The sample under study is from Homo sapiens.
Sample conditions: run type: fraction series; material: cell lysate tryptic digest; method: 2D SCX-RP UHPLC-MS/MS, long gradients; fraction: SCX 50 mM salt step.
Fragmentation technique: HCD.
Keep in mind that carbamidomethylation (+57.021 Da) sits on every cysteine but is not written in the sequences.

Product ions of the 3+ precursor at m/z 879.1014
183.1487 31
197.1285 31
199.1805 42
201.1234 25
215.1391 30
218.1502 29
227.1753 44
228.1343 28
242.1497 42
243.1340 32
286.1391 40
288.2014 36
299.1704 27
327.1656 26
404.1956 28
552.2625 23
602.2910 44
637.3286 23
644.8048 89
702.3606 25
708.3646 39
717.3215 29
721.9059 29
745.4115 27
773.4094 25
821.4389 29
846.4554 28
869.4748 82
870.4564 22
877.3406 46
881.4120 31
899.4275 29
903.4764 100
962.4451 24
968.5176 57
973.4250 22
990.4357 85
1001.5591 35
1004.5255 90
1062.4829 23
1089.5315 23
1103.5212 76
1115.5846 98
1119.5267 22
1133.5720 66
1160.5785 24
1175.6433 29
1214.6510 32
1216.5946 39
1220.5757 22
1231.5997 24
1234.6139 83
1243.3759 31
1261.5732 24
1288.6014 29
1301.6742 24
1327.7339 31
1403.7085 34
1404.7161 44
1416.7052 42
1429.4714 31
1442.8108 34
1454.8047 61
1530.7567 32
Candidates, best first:
  PTQFQDCIIQGLTETGTDLEAVAK: 99%
PTMs: only the fixed ones | Chemical formula: C113H183N29O41S | Calculated mass: 2634.2847 Da | Precursor error: -0.9 ppm | Intensity explained: 39% | Bonds covered: 15 of 23 | Taxon: Homo sapiens | Neutral mass: 2634.282 Da | Residues whose order the peaks leave open: P1-Q3, F4-Q5, D18-V22, A23-K24
Ions assigned: 201.12 is y(2)-17 | 218.15 is y(2) | 242.15 is internal AVA | 299.17 is a(3) | 327.17 is b(3) | 404.20 is internal QFQ | 602.29 is b(5) | 717.32 is b(6) | 745.41 is y(7) | 846.46 is y(8) | 877.34 is b(7) | 903.48 is y(9) | 962.45 is a(8) | 990.44 is b(8) | 1004.53 is y(10) | 1103.52 is b(9) | 1133.57 is y(11) | 1216.59 is y(12)-18 | 1234.61 is y(12) | 1288.60 is b(11) | 1404.72 is y(14)